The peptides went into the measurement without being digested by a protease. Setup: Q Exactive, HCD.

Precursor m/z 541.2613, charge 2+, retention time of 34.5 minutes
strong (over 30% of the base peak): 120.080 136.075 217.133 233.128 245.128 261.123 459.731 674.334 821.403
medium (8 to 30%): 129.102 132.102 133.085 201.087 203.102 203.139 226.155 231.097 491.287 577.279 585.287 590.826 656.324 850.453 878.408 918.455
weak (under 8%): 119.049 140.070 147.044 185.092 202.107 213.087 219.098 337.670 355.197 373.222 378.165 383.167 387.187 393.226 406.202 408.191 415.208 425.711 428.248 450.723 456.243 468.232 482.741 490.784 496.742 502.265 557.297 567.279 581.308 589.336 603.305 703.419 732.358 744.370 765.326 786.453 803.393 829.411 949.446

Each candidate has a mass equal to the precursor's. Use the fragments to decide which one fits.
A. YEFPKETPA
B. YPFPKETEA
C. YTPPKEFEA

B, i.e. YPFPKETEA. Count of matched b and y ions: 3 for A, 10 for B and 4 for C.

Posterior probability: 0.99
Labelled peaks: immonium F = 120.080, immonium Y = 136.075, y2-H2O = 201.087, int(ET-CO) = 203.102, int(ET-H2O) = 213.087, int(PF-CO) = 217.133, y2 = 219.098, int(PK) = 226.155, int(ET) = 231.097, a2 = 233.128, int(PF) = 245.128, b2 = 261.123, y6^2 = 337.670, int(PKE) = 355.197, int(FPK) = 373.222, b3 = 408.191, y8-H2O^2 = 450.723, int(PKET) = 456.243, y8^2 = 459.731, b8^2 = 496.742, int(FPKE) = 502.265, y5 = 577.279, int(PKETE) = 585.287, y6-H2O = 656.324, y6 = 674.334, b6-H2O = 744.370, y7-H2O = 803.393, y7 = 821.403, y8 = 918.455